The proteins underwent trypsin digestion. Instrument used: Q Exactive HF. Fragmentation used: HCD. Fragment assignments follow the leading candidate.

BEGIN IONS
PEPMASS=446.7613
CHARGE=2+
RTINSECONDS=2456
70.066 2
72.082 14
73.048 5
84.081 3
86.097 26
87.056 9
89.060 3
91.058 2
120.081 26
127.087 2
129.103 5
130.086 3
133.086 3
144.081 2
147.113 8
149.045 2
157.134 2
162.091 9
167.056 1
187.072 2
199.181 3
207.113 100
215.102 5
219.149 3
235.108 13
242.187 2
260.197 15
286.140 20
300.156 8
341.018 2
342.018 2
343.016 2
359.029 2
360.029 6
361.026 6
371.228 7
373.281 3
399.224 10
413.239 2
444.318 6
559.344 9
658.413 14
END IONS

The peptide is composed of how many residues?
8 residues in total.

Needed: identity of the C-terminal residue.
K, lysine.

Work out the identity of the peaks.
  72.082 V immonium
  84.081 K-NH3 immonium
  86.097 L/I immonium
  120.081 F immonium
  129.103 y1-H2O
  130.086 y1-NH3
  147.113 y1
  187.072 internal-DA
  207.113 a2
  215.102 internal-VD
  235.108 b2
  242.187 y2-H2O
  260.197 y2
  286.140 internal-VDA
  300.156 internal-DAI
  373.281 y3
  399.224 internal-VDAI
  413.239 internal-DAII
  444.318 y4
  559.344 y5
  658.413 y6

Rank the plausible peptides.
#1 SFVDAIIK - secure

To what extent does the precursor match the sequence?
The theoretical value, m/z 446.7606, yields a relative error of +1.7 ppm.